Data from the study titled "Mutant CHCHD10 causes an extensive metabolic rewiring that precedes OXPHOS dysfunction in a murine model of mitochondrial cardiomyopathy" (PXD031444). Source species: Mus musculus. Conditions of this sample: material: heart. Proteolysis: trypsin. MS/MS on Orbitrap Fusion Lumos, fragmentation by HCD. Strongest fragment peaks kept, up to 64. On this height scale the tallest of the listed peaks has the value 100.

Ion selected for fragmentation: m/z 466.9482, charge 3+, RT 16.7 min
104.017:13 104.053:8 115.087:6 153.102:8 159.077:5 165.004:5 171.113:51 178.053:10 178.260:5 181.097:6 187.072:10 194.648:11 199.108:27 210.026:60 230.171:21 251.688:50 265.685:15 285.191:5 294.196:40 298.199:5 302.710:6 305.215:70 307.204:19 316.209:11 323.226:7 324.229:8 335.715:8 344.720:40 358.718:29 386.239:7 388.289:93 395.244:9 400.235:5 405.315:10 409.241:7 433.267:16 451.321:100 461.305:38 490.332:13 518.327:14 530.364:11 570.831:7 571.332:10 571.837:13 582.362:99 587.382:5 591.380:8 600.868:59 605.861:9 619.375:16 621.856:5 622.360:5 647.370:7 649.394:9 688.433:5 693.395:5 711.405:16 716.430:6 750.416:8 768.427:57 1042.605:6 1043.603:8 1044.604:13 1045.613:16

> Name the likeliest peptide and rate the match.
{"TPK(tmtpro)GEMK(tmtpro)": "almost certain, 99%"}

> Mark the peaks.
- y_1, 451.321
- y_2, 582.362
- y_3, 711.405
- y_4, 768.427
- y_5++, 600.868
- y_6++, 649.394
- y_6+++, 433.267
- b_2, 199.108
- b_3++, 316.209
- b_4, 688.433
- b_4++, 344.720
- b_5++, 409.241
- y_3-H2O, 693.395
- y_4-H2O, 750.416
- b_2-H2O, 181.097
- b_3-H2O++, 307.204
- b_4-H2O++, 335.715
- b_5-H2O++, 400.235
- a_2, 171.113
- internal-GE-CO, 159.077
- internal-GE, 187.072
- internal-K(tmtpro)G, 490.332
- internal-PK(tmtpro), 530.364
- internal-PK(tmtpro)G, 587.382
- internal-K(tmtpro)GE, 619.375
- internal-PK(tmtpro)GE, 716.430
- imm. M, 104.053
- intact tag, 305.215